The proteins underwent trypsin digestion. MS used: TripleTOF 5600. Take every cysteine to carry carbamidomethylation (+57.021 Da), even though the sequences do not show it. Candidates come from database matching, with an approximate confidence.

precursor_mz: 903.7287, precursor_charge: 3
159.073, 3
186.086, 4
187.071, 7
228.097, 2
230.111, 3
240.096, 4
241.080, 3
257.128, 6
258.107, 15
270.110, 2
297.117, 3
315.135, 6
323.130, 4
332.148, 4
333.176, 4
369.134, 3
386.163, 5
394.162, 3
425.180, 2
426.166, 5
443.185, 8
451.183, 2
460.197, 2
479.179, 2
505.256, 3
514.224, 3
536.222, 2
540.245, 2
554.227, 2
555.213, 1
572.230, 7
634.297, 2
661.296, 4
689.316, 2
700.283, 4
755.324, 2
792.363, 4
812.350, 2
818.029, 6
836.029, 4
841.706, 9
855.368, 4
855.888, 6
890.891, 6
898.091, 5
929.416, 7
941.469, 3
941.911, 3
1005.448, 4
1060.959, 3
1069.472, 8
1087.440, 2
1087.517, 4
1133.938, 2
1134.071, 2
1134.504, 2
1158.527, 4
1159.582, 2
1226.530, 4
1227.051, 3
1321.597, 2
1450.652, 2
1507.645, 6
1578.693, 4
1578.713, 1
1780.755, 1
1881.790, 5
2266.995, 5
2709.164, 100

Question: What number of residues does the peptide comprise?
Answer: Residues: 27.

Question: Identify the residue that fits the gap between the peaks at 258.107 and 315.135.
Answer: Gap: 57.028 | Match: glycine (G) | Residue mass: 57.021

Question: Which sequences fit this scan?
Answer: DAAGQQ(deam)QQTAMAGEYAGTHGTEATGEK (highly likely, 95%)

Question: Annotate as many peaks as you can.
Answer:
m/z 333.176: y(3)
m/z 505.256: y(5)
m/z 634.297: y(6)
m/z 792.363: y(8)
m/z 929.416: y(9)
m/z 1087.517: y(11)
m/z 1158.527: y(12)
m/z 1321.597: y(13)
m/z 661.296: y(13)++
m/z 1450.652: y(14)
m/z 1507.645: y(15)
m/z 1578.693: y(16)
m/z 855.368: y(17)++
m/z 890.891: y(18)++
m/z 1005.448: y(20)++
m/z 1069.472: y(21)++
m/z 2266.995: y(22)
m/z 1226.530: y(24)++
m/z 818.029: y(24)+++
m/z 841.706: y(25)+++
m/z 187.071: b(2)
m/z 258.107: b(3)
m/z 315.135: b(4)
m/z 443.185: b(5)
m/z 572.230: b(6)
m/z 700.283: b(7)
m/z 1780.755: b(18)
m/z 1060.959: y(21)-NH3++
m/z 240.096: b(3)-H2O
m/z 297.117: b(4)-H2O
m/z 425.180: b(5)-H2O
m/z 426.166: b(5)-NH3
m/z 554.227: b(6)-H2O
m/z 555.213: b(6)-NH3
m/z 159.073: a(2)
m/z 230.111: a(3)
m/z 2709.164: prec
m/z 186.086: int(GQ)
m/z 386.163: int(QQ(deam)Q)
m/z 514.224: int(QQ(deam)QQ)